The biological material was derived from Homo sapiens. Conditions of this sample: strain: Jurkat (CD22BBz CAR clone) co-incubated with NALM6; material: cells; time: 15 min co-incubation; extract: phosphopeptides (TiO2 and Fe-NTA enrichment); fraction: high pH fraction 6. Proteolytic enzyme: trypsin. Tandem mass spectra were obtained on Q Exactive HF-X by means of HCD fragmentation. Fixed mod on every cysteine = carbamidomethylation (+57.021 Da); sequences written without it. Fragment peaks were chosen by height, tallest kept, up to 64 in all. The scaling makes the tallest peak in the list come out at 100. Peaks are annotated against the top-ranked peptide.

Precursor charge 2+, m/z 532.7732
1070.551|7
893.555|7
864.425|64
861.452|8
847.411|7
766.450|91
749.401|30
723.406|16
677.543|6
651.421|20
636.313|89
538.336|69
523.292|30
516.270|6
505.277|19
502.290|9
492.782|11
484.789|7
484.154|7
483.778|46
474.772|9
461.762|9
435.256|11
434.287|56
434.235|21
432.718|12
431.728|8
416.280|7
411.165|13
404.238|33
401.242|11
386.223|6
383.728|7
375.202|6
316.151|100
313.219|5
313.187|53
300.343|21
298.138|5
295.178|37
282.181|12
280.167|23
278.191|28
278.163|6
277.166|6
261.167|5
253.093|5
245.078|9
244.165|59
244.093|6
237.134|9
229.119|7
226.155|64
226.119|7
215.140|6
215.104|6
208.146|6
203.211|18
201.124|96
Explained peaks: {"244.17": "y2 +PK", "411.17": "y3 +S[Phospho]", "636.31": "y5 +PK", "749.40": "y6 +L", "375.20": "y6^2", "864.43": "y7 +D", "432.72": "y7^2", "201.12": "b2 +TV", "316.15": "b3 +D", "226.16": "y2-18", "313.19": "y3-98", "538.34": "y5-98", "651.42": "y6-98", "766.45": "y7-98", "383.73": "y7-98^2", "298.14": "b3-18", "723.41": "b7-98", "215.10": "internal VD", "229.12": "internal DL"}
Call: TVDLPKS[Phospho]PK
Chance of being right: 0.99
Modified residues: phosphorylation on S7
Monoisotopic mass: 1063.5315 Da
Explained intensity: 59%
Backbone bonds with an ion: 5 of 8
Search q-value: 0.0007
Protein: Protein THEMIS (THEMIS, Q8N1K5)
Position in protein: 578-586
Species: Homo sapiens
Residues the ladder does not order: T1-V2, P5-K6, P8-K9